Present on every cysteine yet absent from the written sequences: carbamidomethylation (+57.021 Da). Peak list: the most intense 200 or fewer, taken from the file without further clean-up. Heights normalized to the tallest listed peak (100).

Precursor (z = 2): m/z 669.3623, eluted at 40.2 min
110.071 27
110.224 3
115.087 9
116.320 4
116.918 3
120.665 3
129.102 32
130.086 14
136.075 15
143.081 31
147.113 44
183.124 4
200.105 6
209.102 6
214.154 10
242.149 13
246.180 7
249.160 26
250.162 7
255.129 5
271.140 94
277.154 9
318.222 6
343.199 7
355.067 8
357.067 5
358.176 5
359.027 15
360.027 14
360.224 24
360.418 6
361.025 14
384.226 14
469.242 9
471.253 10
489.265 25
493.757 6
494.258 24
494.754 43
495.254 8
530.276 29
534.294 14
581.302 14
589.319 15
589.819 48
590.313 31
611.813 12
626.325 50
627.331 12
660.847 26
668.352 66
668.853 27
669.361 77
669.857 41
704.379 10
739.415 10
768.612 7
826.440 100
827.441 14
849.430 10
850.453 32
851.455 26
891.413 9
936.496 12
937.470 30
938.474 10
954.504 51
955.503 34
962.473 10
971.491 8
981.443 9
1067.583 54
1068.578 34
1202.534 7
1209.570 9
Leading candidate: AAQLQSIHENVK
How sure: very strong, 99%
Mods: none; Intensity explained: 62%; Bonds covered: 10 of 11; Protein: Nucleoporin p58/p45 (NUP58, Q9BVL2); Taxon: Homo sapiens
Marked peaks: 826.440 (y7), 271.140 (b3), 669.361 (precursor²⁺), 1067.583 (y9), 954.504 (y8), 626.325 (y5), 147.113 (y1), 669.857 (precursor²⁺ M+1), 1068.578 (y9 M+1), 955.503 (y8 M+1), 129.102 (y1-H2O), 143.081 (b2), 937.470 (y8-NH3), 110.071 (H immonium), 660.847 (precursor-NH3²⁺), 489.265 (y4), 360.224 (y3), 589.319 (y10-H2O²⁺), 581.302 (b6-H2O), 384.226 (b4), 534.294 (y9²⁺), 827.441 (y7 M+1), 130.086 (y1-NH3), 242.149 (int(QL)), 627.331 (y5 M+1), 936.496 (y8-H2O), 471.253 (y4-H2O), 214.154 (int(QL-CO)), 739.415 (y6), 938.474 (y8-NH3 M+1), 115.087 (a2), 469.242 (y8-NH3²⁺), 343.199 (y3-NH3), 246.180 (y2), 200.105 (int(AQ))

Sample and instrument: Source organism: Homo sapiens. Peptide fragmentation: HCD.